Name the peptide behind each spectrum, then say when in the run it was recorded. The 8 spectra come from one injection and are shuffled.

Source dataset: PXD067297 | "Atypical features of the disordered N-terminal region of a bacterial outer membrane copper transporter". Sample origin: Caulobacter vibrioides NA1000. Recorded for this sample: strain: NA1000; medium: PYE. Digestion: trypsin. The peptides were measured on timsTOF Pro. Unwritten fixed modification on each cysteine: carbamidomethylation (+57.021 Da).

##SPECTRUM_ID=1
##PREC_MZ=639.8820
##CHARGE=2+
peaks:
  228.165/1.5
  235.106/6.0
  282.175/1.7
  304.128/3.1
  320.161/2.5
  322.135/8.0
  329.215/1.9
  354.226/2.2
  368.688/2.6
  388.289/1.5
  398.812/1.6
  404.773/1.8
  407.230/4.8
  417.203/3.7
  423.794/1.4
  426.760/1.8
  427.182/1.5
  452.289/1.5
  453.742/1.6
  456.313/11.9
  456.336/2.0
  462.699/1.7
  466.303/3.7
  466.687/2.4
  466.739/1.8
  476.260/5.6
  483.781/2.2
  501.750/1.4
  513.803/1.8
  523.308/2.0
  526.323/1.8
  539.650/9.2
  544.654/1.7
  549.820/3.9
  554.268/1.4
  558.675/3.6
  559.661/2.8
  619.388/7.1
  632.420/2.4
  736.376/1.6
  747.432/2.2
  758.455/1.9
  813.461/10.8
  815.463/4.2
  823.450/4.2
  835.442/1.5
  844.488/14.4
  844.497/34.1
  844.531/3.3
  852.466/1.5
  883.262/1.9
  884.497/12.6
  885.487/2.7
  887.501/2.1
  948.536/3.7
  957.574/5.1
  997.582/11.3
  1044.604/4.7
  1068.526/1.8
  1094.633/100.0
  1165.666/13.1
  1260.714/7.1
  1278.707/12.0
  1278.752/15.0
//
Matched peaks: {"456.313": "y4", "619.388": "y5", "813.461": "y7", "407.230": "y7^2+", "884.497": "y8", "997.582": "y9", "1094.633": "y10", "1165.666": "y11", "466.303": "b5", "823.450": "b8", "1278.752": "p", "476.260": "internal PLAGH"}
Putative peptide: LAPLAGHYPVLK [0.99]
RT: 32.3 min

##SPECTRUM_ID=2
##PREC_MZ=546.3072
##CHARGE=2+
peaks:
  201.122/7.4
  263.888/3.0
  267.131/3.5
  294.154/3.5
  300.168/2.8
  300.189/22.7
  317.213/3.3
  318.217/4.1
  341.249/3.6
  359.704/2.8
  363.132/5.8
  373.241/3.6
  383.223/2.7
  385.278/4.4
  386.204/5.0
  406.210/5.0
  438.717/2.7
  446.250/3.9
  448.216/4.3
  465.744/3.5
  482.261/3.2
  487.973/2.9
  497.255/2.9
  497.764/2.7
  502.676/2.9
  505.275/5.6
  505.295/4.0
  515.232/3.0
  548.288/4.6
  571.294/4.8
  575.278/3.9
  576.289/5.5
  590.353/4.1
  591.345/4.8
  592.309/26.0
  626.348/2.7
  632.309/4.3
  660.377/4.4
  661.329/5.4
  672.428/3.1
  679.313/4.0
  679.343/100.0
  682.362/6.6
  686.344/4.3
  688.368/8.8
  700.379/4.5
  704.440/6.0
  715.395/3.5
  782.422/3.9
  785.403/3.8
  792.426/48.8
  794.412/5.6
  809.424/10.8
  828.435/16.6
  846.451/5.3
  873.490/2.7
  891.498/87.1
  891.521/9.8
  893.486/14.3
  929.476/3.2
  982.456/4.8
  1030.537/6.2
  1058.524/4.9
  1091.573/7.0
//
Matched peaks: {"317.213": "y3", "505.275": "y5", "592.309": "y6", "679.343": "y7", "792.426": "y8", "891.498": "y9", "446.250": "y9^2+", "201.122": "b2", "300.189": "b3", "575.278": "y6-NH3", "661.329": "y7-H2O", "873.490": "y9-H2O", "626.348": "b7-H2O", "363.132": "internal SSGM"}
Putative peptide: TVVLSSGMIGK [0.99]
RT: 29.8 min

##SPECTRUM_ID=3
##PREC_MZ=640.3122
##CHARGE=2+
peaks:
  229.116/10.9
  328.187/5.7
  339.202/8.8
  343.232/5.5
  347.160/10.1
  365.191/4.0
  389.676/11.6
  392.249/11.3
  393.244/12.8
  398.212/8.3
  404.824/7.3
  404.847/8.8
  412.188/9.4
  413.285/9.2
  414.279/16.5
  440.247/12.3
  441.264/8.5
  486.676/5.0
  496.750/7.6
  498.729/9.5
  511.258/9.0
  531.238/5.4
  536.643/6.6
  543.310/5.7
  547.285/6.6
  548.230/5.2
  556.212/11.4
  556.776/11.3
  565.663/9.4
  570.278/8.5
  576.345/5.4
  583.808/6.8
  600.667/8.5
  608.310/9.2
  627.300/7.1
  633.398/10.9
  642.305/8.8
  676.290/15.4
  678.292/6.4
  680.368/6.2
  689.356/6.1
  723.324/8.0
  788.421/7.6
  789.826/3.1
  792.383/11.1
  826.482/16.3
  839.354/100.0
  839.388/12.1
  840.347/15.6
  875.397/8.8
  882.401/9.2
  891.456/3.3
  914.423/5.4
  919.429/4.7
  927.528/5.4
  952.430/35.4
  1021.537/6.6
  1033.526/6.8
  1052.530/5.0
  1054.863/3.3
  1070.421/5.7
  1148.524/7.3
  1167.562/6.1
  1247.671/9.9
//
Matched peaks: {"548.230": "y4", "676.290": "y5", "839.354": "y6", "952.430": "y7", "229.116": "b2", "328.187": "b3", "441.264": "b4", "1148.524": "y9-H2O"}
Putative peptide: IDVIYQQ[Deamidated]EDR [0.90] / IDVIYQ[Deamidated]QEDR [0.05]
The doubt is over which residue is modified.
RT: 25.9 min

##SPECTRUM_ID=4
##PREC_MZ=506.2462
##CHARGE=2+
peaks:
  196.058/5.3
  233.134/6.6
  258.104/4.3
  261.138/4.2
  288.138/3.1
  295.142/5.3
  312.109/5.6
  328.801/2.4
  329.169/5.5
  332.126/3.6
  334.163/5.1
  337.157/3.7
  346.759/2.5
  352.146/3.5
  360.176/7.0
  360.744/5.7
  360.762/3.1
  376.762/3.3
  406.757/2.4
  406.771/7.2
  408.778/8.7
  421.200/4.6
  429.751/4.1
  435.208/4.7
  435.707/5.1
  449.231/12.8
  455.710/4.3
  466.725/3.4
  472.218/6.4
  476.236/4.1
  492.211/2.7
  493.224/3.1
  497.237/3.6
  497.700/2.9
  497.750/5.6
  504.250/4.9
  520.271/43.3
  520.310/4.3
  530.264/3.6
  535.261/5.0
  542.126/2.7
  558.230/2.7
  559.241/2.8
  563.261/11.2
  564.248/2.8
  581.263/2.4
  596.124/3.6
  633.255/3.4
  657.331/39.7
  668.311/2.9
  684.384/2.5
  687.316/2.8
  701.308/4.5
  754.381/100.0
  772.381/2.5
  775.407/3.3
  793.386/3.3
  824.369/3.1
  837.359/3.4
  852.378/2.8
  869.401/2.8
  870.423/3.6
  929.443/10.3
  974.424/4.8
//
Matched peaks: {"449.231": "y3", "520.271": "y4", "657.331": "y5", "329.169": "y5^2+", "754.381": "y6", "869.401": "y7", "435.208": "y7^2+", "258.104": "b3", "492.211": "b5", "563.261": "b6", "837.359": "b8", "852.378": "y7-NH3", "535.261": "a6", "497.237": "p-H2O^2+", "435.707": "y7^2+ iso1"}
Putative peptide: AADPHAHHR [0.99]
RT: 11.9 min

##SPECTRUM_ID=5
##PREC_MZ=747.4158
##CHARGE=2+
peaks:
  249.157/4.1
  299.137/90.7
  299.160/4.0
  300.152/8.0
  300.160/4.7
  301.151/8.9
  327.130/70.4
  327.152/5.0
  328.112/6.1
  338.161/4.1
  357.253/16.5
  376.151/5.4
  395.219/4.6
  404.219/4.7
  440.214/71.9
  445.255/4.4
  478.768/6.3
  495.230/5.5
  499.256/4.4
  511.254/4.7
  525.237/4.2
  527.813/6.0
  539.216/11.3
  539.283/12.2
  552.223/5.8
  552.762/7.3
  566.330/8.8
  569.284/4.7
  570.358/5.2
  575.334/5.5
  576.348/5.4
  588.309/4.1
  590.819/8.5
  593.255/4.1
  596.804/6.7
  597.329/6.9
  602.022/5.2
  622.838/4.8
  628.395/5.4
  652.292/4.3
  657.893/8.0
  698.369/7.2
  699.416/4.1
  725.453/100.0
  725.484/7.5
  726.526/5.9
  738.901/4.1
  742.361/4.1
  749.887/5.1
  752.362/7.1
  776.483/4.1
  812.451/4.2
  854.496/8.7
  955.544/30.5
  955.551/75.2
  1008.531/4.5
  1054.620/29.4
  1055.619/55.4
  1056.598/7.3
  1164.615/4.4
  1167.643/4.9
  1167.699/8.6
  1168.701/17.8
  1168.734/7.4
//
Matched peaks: {"357.253": "y3", "628.395": "y6", "725.453": "y7", "854.496": "y8", "955.544": "y9", "1054.620": "y10", "527.813": "y10^2+", "1167.699": "y11", "327.130": "b2", "440.214": "b3", "539.283": "b4", "299.137": "a2", "738.901": "p-NH3^2+"}
Putative peptide: YYIVTEPGLTPLK [0.99]
RT: 42.2 min

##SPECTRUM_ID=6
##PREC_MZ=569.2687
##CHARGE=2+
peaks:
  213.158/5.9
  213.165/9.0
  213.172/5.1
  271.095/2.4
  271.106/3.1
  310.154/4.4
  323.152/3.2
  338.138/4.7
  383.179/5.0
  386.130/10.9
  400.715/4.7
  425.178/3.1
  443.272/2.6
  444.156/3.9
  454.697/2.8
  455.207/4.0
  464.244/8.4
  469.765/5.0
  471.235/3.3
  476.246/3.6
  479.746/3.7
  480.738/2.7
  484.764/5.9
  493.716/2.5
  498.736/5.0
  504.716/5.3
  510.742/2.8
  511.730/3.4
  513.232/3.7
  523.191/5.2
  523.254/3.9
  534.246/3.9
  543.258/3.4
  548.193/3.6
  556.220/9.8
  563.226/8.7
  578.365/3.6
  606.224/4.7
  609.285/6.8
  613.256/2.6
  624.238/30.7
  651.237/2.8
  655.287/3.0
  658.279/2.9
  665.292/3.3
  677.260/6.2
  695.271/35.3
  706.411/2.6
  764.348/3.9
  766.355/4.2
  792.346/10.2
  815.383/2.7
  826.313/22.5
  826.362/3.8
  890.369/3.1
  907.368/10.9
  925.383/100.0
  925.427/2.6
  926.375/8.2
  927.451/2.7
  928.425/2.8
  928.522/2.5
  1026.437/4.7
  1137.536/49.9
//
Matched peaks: {"271.106": "y2", "386.130": "y3", "523.191": "y4", "624.238": "y5", "695.271": "y6", "826.313": "y7", "925.383": "y8", "213.158": "b2", "443.272": "b4", "606.224": "y5-H2O", "677.260": "y6-H2O", "907.368": "y8-H2O", "1137.536": "p", "425.178": "internal ATHD"}
Putative peptide: IVVMATHDHD [0.99]
RT: 19.6 min

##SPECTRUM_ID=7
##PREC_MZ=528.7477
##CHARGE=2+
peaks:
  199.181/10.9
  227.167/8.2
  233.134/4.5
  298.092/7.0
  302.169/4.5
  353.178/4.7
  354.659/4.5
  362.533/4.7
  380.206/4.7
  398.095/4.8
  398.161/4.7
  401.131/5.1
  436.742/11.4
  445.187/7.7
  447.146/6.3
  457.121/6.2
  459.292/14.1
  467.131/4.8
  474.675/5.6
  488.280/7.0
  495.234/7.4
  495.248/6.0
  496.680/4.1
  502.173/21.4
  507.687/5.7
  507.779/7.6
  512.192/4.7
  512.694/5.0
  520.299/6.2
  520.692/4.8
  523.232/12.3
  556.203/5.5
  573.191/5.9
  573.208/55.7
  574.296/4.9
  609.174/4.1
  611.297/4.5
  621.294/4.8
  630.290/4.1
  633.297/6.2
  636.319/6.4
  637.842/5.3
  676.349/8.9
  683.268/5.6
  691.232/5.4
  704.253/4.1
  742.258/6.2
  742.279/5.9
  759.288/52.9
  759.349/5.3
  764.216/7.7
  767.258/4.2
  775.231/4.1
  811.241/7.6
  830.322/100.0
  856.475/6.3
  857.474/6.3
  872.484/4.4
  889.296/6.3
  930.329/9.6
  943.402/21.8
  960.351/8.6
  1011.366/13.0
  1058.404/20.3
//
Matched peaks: {"502.173": "y4", "573.208": "y5", "759.288": "y6", "830.322": "y7", "943.402": "y8", "199.181": "a2"}
Putative peptide: IIAWAGHCE [0.99]
RT: 27.1 min

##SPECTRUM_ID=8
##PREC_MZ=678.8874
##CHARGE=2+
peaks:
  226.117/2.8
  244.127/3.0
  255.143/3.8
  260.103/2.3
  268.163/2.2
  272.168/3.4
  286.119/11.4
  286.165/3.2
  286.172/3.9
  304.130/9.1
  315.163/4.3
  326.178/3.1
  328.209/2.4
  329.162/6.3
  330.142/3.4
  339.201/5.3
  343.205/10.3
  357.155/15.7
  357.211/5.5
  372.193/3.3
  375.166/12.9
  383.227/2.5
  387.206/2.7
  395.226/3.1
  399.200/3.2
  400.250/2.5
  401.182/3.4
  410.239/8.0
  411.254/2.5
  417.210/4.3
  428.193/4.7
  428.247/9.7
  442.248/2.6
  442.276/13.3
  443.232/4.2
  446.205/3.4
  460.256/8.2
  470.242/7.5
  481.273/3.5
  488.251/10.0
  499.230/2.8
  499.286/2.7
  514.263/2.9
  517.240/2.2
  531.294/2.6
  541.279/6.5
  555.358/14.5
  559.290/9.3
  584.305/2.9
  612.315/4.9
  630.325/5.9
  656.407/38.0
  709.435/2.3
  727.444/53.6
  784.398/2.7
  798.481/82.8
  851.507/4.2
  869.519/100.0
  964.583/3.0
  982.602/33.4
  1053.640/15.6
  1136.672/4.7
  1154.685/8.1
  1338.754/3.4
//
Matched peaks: {"272.168": "y2", "343.205": "y3", "442.276": "y4", "555.358": "y5", "656.407": "y6", "727.444": "y7", "798.481": "y8", "869.519": "y9", "982.602": "y10", "1053.640": "y11", "1154.685": "y12", "304.130": "b3", "375.166": "b4", "488.251": "b5", "559.290": "b6", "630.325": "b7", "255.143": "y2-NH3", "326.178": "y3-NH3", "709.435": "y7-H2O", "851.507": "y9-H2O", "964.583": "y10-H2O", "1136.672": "y12-H2O", "286.119": "b3-H2O", "357.155": "b4-H2O", "470.242": "b5-H2O", "541.279": "b6-H2O", "612.315": "b7-H2O", "784.398": "b9-H2O", "460.256": "a5", "531.294": "a6", "226.117": "internal ATA-H2O", "244.127": "internal ATA", "268.163": "internal VAP", "315.163": "internal AAAT", "357.211": "internal ATAL"}
Putative peptide: MATALAAATIVAPR [0.99]
RT: 39.4 min